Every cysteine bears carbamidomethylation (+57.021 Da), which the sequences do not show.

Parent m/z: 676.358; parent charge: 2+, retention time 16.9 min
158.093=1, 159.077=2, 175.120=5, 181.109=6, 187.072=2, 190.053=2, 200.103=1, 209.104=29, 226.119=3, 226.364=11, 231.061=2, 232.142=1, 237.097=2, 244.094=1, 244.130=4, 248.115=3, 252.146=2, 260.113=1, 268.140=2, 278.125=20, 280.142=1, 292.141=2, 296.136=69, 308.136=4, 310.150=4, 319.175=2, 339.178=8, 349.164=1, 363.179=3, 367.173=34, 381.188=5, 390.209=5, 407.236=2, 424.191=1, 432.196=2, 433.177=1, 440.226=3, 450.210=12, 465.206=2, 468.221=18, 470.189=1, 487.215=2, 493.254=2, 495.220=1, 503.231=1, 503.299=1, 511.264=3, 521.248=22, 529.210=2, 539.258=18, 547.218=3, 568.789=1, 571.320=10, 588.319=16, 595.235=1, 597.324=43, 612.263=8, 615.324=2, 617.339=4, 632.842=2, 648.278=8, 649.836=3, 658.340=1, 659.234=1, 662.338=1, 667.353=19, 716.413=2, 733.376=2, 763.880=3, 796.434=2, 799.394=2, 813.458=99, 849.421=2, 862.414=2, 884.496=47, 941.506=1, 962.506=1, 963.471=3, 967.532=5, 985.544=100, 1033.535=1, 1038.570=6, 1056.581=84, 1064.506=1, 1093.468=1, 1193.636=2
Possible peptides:
  SAHATAPVNIAGSR (secure, 99%)
Mods: none
Chemical formula: C56H94N20O19
Share of listed intensity explained: 87%
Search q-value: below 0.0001
Taxon: Homo sapiens
Annotated peaks:
158.093  y1-NH3
159.077  b2
175.120  y1
181.109  internal AH-CO
209.104  internal AH
226.119  internal ATA-H2O
244.130  internal ATA
268.140  a3
278.125  b3-H2O
280.142  internal AHA
292.141  internal HAT-H2O
296.136  b3
310.150  internal HAT
319.175  y3
339.178  a4
349.164  b4-H2O
367.173  b4
381.188  internal AHAT
390.209  y4
407.236  y8++
440.226  a5
450.210  b5-H2O
468.221  b5
503.299  y5
511.264  a6
521.248  b6-H2O
539.258  b6
588.319  y12-H2O++
597.324  y12++
617.339  y6
632.842  y13++
667.353  precursor-H2O++
716.413  y7
796.434  y8-NH3
813.458  y8
849.421  b9
884.496  y9
962.506  b10
967.532  y10-H2O
985.544  y10
1033.535  b11
1038.570  y11-H2O
1056.581  y11
1193.636  y12

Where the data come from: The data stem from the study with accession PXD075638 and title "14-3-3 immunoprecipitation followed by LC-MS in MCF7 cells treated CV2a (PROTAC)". The sample analysed here came from Homo sapiens. Sample details: strain: MCF7; material: cells; extract: pan-14-3-3 immunoprecipitation. Digest: trypsin. Measured on Orbitrap Exploris 480 (HCD).